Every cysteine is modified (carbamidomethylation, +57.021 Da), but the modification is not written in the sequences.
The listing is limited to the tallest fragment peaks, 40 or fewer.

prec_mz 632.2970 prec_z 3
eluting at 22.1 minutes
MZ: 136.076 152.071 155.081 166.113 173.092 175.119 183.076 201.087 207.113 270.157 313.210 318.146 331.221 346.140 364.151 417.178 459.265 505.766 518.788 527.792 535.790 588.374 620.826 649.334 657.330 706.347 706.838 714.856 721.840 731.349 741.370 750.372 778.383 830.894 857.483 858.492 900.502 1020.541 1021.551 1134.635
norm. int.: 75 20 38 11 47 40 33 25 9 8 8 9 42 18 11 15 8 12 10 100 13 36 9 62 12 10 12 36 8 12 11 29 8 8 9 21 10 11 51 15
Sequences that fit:
  EAYAM[Oxidation]GADH[Oxidation]GTLISDRR 0.30
Ion assignments: 175.119 (y1); 331.221 (y2); 166.113 (y2^2); 459.265 (y8^2); 535.790 (y9^2); 657.330 (y12^2); 201.087 (b2); 364.151 (b3); 313.210 (y2-H2O); 721.840 (y13-H2O^2); 183.076 (b2-H2O); 346.140 (b3-H2O); 417.178 (b4-H2O); 173.092 (a2); 136.076 (imm. Y)

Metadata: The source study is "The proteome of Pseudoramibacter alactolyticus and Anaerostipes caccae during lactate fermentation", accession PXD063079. Species listed for the study: Anaerostipes caccae and Pseudoramibacter alactolyticus. Sample details: material: cells; time: mid-exponential phase. For digestion, trypsin was used. Tandem mass spectra were obtained on Q Exactive by means of HCD fragmentation.